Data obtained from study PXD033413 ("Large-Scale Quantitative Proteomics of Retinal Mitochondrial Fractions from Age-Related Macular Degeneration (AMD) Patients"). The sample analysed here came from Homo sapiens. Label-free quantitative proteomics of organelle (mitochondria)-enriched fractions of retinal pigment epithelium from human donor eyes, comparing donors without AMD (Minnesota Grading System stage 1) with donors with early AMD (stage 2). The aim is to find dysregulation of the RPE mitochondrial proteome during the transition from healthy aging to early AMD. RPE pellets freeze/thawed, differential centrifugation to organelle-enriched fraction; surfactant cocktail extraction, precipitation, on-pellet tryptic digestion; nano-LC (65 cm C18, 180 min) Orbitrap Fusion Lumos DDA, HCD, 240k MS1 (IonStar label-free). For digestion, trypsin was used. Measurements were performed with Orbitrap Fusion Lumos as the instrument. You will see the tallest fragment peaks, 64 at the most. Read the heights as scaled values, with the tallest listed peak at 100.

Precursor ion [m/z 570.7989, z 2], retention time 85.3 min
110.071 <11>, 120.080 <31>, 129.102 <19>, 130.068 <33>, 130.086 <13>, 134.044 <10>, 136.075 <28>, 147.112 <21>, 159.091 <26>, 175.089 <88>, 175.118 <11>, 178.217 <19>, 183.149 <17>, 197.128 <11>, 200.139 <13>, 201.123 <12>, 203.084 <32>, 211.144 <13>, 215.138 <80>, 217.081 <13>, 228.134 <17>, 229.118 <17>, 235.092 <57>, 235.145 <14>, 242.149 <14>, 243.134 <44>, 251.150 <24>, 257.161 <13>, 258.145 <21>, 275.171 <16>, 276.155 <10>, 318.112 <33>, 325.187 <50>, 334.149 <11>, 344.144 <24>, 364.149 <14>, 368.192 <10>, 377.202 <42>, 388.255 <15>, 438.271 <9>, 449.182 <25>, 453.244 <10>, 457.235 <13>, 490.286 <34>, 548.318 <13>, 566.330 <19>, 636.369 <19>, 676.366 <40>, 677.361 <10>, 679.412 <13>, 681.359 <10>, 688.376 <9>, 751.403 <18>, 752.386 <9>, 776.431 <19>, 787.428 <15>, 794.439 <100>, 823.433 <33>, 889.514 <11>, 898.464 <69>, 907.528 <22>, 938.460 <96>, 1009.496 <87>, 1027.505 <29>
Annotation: y1 +K = 147.112, y2 +Q = 275.171, y3 +I = 388.255, y5 +TF = 636.369, y6 +D = 751.403, y7 +F = 898.464, y8 +E = 1027.505, b2 +IE = 243.134, y1-H2O = 129.102, y1-NH3 = 130.086, y2-H2O = 257.161, y2-NH3 = 258.145, y8-H2O = 1009.496, a2 = 215.138, int FDT = 364.149, F immonium = 120.080
Peptide: IEFDTFIQK [0.99]
PTMs: none; Intensity explained: 30%; Cleavages seen: 7 of 8; Species: Homo sapiens; Observed mass: 1139.583 Da; Peptide ends: one end was not made by the enzyme; Residues whose order the peaks leave open: T5-F6